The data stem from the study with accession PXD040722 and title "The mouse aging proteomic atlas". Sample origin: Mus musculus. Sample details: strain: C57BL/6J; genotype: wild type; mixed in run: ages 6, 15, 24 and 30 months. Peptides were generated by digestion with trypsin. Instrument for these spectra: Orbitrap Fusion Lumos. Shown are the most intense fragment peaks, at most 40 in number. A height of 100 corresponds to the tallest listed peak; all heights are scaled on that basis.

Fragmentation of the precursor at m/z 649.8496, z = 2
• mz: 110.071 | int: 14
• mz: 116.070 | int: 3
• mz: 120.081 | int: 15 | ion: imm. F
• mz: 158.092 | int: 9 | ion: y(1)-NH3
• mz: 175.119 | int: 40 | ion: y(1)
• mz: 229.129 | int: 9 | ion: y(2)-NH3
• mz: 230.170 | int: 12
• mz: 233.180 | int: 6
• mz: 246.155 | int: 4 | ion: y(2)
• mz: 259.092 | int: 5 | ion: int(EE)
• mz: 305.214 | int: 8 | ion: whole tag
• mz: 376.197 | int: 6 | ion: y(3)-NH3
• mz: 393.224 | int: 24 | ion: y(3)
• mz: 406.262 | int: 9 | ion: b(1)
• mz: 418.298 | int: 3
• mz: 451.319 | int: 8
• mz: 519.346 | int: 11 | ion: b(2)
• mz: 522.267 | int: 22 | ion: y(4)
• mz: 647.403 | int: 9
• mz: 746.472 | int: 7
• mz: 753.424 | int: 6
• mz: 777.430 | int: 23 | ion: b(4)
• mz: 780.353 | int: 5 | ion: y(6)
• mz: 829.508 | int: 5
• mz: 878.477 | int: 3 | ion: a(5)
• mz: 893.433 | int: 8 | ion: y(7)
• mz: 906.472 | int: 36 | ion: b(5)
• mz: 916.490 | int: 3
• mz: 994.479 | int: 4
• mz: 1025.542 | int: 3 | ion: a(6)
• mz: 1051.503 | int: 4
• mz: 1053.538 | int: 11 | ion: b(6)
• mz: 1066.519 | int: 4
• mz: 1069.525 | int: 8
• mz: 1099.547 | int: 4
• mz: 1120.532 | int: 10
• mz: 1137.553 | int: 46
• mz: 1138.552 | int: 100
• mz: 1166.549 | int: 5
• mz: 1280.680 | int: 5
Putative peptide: [+304.2071]-TLEEEFAR
Match confidence: 0.99
Monoisotopic mass: 1297.6839 Da | Error: +0.6 ppm | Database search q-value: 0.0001 | Species: Mus musculus | Neutral mass: 1297.685 Da | Stretches of unproven order: none